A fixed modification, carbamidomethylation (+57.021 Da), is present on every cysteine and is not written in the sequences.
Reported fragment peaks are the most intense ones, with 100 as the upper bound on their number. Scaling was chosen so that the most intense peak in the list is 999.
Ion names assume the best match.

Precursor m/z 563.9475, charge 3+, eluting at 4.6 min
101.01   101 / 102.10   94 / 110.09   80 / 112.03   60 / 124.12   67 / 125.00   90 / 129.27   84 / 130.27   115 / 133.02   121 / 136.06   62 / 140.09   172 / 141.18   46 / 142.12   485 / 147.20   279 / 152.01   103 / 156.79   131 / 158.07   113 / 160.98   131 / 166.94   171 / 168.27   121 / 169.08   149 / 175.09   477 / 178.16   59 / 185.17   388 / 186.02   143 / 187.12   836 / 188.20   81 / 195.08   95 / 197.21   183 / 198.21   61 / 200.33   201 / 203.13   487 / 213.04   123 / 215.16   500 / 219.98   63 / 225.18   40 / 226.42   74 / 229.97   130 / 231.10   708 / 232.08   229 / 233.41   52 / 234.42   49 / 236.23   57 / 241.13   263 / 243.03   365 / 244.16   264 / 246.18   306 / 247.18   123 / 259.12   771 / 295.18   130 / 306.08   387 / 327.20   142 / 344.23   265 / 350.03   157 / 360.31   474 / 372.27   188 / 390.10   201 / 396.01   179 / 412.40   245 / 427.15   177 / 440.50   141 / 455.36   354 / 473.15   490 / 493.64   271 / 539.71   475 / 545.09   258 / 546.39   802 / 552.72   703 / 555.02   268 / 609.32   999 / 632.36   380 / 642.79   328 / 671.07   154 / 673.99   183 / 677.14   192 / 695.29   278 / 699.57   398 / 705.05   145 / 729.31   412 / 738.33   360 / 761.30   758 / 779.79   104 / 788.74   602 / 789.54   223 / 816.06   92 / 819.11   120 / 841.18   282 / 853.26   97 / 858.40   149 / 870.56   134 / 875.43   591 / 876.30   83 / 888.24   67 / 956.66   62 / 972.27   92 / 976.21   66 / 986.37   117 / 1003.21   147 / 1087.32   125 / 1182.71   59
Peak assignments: 147.20: y1, 632.36: y5, 761.30: y6, 875.43: y7, 552.72: y9(2+), 609.32: y10(2+), 673.99: y11(2+), 738.33: y12(2+), 788.74: y13(2+), 215.16: b2, 344.23: b3, 473.15: b4, 372.27: y3-17, 858.40: y7-17, 699.57: b12-18(2+), 187.12: a2, 876.30: y7+i
Putative peptide: LTEELTQNENENKK, probability 0.99
Modified residues: none
Precursor mass error: -0.6 ppm
Matched intensity: 32%
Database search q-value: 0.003
Observed mass: 1688.821 Da
Residues whose order the peaks leave open: T6-Q7, N10-K13

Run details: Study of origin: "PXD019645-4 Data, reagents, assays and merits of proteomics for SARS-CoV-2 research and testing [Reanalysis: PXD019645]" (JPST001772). The proteins underwent trypsin digestion. Source instrument: Orbitrap Fusion Lumos. Fragments were measured at unit resolution, so match them within 0.5 m/z.